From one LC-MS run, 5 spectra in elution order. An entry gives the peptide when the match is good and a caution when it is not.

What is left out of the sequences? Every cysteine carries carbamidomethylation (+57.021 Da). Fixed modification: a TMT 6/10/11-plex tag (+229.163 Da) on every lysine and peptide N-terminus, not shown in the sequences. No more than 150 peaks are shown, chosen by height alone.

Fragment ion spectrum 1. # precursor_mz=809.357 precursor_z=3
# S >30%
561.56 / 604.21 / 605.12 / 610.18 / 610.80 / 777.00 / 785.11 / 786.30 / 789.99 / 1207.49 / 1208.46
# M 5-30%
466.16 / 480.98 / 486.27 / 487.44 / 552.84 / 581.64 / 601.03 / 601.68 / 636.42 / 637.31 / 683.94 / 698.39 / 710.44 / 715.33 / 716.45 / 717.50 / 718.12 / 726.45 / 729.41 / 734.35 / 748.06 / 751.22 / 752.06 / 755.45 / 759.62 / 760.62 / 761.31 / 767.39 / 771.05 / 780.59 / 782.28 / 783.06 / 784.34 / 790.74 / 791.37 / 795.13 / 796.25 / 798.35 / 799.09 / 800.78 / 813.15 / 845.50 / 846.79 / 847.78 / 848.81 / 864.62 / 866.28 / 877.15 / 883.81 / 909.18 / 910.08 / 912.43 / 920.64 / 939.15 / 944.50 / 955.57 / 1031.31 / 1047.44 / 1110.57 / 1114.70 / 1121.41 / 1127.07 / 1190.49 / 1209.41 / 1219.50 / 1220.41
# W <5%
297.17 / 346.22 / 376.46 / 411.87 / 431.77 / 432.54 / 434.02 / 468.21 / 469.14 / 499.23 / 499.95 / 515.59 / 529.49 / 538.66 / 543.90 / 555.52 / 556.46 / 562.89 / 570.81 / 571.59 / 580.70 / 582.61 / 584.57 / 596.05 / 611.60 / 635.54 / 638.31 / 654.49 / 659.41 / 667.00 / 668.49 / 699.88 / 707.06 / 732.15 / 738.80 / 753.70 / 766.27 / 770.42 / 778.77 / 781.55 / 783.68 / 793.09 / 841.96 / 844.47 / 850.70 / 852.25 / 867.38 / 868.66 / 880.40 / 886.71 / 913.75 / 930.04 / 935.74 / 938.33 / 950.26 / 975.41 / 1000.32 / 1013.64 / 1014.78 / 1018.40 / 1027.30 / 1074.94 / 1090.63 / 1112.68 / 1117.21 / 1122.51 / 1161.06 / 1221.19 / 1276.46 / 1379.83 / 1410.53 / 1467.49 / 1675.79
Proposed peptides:
1) SIS[+79.9663]HPESGDPPTMAEGEGYR 65%
2) S[+79.9663]ISHPESGDPPTMAEGEGYR 30%
These differ only in where the modification sits.
Measured neutral mass: 2425.049 Da
Assignments under the best match: 777.00 precursor-H3PO4+++; 610.18 b9++ or b10-H3PO4++; 1207.49 y11; 604.21 y11++; 561.56 b9-H3PO4++; 1219.50 b9; 716.45 b4-H2O; 1220.41 b9 isotope; 734.35 b4; 798.35 y15++; 1121.41 b9-H3PO4; 480.98 b6++; 846.79 y16++; 552.84 b8++; 1110.57 y10; 636.42 b4-H3PO4; 710.44 y6; 912.43 y8; 717.50 b4-H2O isotope; 1047.44 b7; 499.23 b3-H3PO4; 431.77 b6-H3PO4++; 1122.51 b9-H3PO4 isotope

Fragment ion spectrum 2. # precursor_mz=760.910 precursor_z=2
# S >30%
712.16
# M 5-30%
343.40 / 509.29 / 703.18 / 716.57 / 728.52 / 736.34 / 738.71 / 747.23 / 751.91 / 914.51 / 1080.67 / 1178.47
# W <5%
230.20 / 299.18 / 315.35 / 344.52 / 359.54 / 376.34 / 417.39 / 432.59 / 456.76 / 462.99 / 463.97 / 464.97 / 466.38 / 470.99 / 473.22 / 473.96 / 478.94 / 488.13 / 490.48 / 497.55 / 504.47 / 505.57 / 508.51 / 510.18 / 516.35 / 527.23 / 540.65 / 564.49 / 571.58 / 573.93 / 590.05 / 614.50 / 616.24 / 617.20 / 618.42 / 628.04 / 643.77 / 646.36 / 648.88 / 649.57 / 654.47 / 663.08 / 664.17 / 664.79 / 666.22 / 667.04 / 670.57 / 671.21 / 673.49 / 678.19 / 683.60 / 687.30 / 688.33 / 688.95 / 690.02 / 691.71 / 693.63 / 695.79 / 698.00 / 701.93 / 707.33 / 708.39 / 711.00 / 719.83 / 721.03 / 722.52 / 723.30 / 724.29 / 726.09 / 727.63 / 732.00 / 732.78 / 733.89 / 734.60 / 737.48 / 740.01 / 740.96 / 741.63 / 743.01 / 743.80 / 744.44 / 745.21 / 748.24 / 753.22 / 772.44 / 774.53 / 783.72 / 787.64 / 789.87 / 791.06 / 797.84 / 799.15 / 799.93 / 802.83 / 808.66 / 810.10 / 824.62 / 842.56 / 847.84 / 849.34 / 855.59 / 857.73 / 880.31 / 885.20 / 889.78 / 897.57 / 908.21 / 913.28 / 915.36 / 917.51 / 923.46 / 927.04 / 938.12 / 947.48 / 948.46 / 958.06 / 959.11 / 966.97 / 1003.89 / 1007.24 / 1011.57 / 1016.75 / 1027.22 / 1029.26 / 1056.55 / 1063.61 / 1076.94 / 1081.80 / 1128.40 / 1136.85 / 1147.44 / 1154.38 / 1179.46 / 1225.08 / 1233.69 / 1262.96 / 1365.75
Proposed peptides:
1) LPS[+79.9663]PTPENK 95%
Bonds covered: 3 of 8
Measured neutral mass: 1519.805 Da
Assignments: 712.16 precursor-H3PO4++; 914.51 y6; 509.29 b3-H3PO4; 1080.67 y8-H3PO4; 751.91 precursor-H2O++; 343.40 b1; 716.57 y4; 787.64 b5-H2O; 590.05 y8++; 315.35 a1; 510.18 b3-H3PO4 isotope; 915.36 y6 isotope

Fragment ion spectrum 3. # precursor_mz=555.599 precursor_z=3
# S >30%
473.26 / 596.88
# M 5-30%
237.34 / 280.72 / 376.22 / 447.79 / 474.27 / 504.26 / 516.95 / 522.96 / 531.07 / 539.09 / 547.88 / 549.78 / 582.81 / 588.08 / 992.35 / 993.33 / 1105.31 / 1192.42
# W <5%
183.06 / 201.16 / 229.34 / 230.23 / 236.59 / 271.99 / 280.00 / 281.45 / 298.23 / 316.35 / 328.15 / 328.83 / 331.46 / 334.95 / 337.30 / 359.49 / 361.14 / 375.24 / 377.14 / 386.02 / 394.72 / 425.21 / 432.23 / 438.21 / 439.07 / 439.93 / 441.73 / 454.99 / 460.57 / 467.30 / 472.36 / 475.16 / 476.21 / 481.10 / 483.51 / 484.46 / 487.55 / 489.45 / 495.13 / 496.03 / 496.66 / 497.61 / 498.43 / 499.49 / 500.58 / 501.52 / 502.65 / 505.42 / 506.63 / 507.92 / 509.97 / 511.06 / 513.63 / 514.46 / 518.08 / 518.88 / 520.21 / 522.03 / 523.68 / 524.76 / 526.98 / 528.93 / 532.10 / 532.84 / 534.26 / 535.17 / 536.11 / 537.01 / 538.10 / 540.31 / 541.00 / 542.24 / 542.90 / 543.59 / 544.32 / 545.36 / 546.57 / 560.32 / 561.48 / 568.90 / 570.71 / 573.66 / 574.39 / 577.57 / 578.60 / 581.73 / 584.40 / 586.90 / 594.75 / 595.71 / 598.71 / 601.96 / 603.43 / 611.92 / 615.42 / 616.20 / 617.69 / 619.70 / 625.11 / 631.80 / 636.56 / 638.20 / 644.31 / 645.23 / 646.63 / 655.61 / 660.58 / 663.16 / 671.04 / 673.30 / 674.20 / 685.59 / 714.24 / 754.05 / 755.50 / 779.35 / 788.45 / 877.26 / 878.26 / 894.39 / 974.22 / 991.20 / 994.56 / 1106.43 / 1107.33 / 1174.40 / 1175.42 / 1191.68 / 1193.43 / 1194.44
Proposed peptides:
1) S[+79.9663]DSDYDLSPK 55%
2) SDS[+79.9663]DYDLSPK 40%
These differ only in where the modification sits.
Measured neutral mass: 1663.775 Da
Assignments under the best match: 596.88 b8++; 473.26 y2; 237.34 y2++; 992.35 b6; 522.96 precursor-H3PO4+++; 549.78 precursor-H2O+++; 588.08 b8-H2O++ or b8-NH3++; 376.22 y1; 474.27 y2 isotope; 504.26 b7-H3PO4++; 280.72 y3++; 547.88 b8-H3PO4++; 993.33 b6 isotope; 447.79 b6-H3PO4++; 1105.31 b7; 1192.42 b8; 496.66 b6++; 1174.40 b8-H2O; 560.32 y3; 377.14 y1 isotope; 877.26 b5; 1193.43 b8 isotope; 1106.43 b7 isotope; 1175.42 b8-H2O isotope; 561.48 y3 isotope; 878.26 b5 isotope

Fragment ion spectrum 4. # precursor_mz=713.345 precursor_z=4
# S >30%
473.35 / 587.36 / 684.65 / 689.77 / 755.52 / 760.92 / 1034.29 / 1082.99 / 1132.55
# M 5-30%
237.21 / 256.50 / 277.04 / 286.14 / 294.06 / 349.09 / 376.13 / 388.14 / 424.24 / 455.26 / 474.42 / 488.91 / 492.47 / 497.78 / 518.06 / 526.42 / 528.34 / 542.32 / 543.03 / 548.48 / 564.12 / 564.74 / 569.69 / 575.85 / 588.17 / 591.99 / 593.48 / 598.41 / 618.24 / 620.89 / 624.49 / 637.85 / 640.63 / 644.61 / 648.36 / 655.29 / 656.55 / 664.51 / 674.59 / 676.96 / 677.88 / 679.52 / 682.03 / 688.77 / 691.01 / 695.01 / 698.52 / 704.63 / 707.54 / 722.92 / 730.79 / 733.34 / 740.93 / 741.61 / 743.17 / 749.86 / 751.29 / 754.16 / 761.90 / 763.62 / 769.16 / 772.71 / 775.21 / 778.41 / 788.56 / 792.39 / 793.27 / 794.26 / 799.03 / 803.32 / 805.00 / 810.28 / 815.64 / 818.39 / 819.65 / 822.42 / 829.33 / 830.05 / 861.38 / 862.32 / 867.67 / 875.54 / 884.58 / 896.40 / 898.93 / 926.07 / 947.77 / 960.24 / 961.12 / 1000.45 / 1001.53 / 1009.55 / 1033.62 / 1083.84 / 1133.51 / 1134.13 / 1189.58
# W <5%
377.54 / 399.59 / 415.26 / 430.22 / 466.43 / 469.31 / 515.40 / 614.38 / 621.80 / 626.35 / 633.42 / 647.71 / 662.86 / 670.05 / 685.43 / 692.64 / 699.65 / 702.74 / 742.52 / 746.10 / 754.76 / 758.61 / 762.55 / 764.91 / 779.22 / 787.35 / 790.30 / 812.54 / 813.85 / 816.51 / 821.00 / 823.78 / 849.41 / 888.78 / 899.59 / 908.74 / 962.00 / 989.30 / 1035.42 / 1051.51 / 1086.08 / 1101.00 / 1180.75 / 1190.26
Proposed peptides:
1) NLIDSM[+15.9949]DQEAFHGFS[+79.9663]FVNPK 98%
Bonds covered: 9 of 19
Measured neutral mass: 2849.351 Da
Assignments: 473.35 y2; 587.36 y3; 1132.55 b17++; 755.52 b11++; 1034.29 b7 or b16-H3PO4++; 1082.99 b16++; 760.92 y17+++; 926.07 b14++; 688.77 precursor-H3PO4++++; 376.13 y1; 542.32 a3; 474.42 y2 isotope; 1009.55 b15++; 1189.58 b18++; 588.17 y3 isotope; 682.03 b10++

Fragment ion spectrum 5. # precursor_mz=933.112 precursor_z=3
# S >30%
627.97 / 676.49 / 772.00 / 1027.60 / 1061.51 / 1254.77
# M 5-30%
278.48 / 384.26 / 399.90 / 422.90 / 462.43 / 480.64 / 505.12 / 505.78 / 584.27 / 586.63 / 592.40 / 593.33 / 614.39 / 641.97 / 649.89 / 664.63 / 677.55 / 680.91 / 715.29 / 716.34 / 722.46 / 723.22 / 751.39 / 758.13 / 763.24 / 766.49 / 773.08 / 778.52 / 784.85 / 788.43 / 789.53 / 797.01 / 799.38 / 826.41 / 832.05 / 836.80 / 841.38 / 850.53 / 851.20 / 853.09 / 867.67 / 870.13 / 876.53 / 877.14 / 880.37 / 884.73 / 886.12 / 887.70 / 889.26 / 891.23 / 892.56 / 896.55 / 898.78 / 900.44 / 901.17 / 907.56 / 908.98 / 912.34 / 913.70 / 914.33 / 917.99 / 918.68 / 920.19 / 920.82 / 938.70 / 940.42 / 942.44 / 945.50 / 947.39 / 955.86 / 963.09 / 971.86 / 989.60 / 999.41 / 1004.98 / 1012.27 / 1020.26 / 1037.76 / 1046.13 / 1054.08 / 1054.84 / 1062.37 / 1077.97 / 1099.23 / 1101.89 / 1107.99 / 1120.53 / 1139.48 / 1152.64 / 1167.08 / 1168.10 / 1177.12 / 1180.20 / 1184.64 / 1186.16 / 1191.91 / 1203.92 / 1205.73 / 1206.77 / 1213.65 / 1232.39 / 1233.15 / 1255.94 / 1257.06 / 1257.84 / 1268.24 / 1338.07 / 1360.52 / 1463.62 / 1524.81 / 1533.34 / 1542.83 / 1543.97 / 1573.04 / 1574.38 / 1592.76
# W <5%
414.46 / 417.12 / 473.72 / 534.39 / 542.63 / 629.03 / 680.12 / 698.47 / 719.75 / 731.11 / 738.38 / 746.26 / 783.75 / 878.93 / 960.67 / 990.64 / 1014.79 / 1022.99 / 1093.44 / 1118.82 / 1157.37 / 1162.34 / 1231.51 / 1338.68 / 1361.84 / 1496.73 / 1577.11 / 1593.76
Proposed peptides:
1) LSYASAES[+79.9663]LETMSEAELPLGFSR 50%
2) LSYAS[+79.9663]AESLETMSEAELPLGFSR 30%
3) LSY[+79.9663]ASAESLETMSEAELPLGFSR 10%
These differ only in where the modification sits.
Measured neutral mass: 2796.314 Da
Assignments under the best match: 676.49 y6; 1061.51 b17++; 789.53 y7; 1004.98 b16++; 677.55 y6 isotope; 1213.65 b9-H2O; 1592.76 b12; 989.60 y9; 940.42 b15++; 797.01 b12++; 1205.73 y11; 1184.64 y21++; 751.39 b5; 1054.08 y20-H3PO4++; 1206.77 y11 isotope; 990.64 y9 isotope; 1593.76 b12 isotope

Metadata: Sampled organism(s): Mus musculus. Striatum lysed in RIPA, acetone precipitated, reduced/alkylated, trypsin digested, TMT labelled and pooled; phosphopeptides enriched with Fe-NTA; nanoLC on PepMap C18 (240 min gradient), Orbitrap Fusion SPS-MS3. The sample: material: striatum; treatment: L-DOPA; extract: phosphopeptide enrichment (Fe-NTA). Digest: trypsin. Spectra were acquired by CID fragmentation; the instrument was Orbitrap Fusion. The fragment scans are low resolution (about ±0.5 m/z).